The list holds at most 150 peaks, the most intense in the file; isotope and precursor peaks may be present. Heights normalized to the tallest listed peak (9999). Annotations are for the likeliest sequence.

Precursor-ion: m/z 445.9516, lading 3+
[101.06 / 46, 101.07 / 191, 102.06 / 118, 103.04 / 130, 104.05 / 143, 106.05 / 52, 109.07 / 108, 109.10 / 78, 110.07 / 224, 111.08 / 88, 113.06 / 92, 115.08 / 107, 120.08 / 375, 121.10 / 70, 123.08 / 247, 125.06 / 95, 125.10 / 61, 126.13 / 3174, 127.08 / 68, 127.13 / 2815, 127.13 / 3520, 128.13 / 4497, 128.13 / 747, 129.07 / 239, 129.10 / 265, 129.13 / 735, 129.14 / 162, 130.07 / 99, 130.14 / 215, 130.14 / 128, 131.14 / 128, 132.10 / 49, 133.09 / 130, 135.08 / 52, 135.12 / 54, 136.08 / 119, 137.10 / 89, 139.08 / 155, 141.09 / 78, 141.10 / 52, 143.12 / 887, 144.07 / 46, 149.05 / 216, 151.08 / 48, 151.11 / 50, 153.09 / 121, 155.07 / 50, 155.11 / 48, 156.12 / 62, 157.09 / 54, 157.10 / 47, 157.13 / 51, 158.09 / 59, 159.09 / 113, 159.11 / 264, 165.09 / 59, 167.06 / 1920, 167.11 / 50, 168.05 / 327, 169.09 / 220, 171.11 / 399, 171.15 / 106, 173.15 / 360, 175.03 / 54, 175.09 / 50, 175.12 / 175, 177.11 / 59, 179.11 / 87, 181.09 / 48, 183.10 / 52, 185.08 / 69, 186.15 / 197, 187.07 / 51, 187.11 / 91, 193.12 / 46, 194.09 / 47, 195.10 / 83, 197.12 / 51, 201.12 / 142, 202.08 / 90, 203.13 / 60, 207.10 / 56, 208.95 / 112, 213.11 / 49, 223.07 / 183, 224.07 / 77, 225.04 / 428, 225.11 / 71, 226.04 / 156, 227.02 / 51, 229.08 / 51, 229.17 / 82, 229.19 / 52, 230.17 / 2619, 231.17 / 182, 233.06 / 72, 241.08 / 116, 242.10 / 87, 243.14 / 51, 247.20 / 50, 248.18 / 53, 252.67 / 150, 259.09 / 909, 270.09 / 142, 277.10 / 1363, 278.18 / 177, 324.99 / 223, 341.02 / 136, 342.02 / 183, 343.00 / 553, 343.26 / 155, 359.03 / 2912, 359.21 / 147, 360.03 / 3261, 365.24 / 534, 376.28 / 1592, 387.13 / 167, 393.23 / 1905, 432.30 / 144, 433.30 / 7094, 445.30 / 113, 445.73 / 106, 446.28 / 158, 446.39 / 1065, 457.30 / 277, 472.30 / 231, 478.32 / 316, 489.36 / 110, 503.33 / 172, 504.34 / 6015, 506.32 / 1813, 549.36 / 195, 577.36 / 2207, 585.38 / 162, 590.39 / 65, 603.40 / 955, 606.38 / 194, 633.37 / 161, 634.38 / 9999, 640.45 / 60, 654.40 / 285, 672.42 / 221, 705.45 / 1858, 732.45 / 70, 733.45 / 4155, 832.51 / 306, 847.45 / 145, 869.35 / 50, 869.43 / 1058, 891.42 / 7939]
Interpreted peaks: 376.28 -> y1 +K[TMT6plex], 433.30 -> y2 +G, 504.34 -> y3 +A, 252.67 -> y3²⁺, 603.40 -> y4 +V, 393.23 -> b1 +[TMT6plex]-Y, 506.32 -> b2 +L, 577.36 -> b3 +A, 634.38 -> b4 +G, 733.45 -> b5 +V, 832.51 -> b6 +V, 365.24 -> a1, 478.32 -> a2, 549.36 -> a3, 606.38 -> a4, 705.45 -> a5, 101.07 -> int. AG-CO, 129.07 -> int. AG, 129.10 -> int. GV-CO, 143.12 -> int. VA-CO, 157.10 -> int. GV, 171.11 -> int. VA, 136.08 -> imm. Y, 230.17 -> cleaved tag, 126.13 -> reporter ion, 127.13 -> reporter ion, 127.13 -> reporter ion, 128.13 -> reporter ion, 128.13 -> reporter ion, 129.13 -> reporter ion, 129.14 -> reporter ion, 130.14 -> reporter ion, 130.14 -> reporter ion, 131.14 -> reporter ion, 231.17 -> cleaved tag M+1
Possible sequences:
* [TMT6plex]-YLAGVVAGK[TMT6plex] (prob. 0.99)
Theoretical neutral mass: 1334.8328 Da; Matched intensity: 64%; Peptide ends: one end was not made by the enzyme; Order not shown by the fragments: none

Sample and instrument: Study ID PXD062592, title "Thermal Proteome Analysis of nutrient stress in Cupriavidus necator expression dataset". In terms of species, the sample is from Cupriavidus necator H16. Experimental condition: strain: H16; material: cells. Proteins were cut into peptides with trypsin. MS instrument: Q Exactive. Fragments with a clear isotope pattern were recalculated as singly charged ions.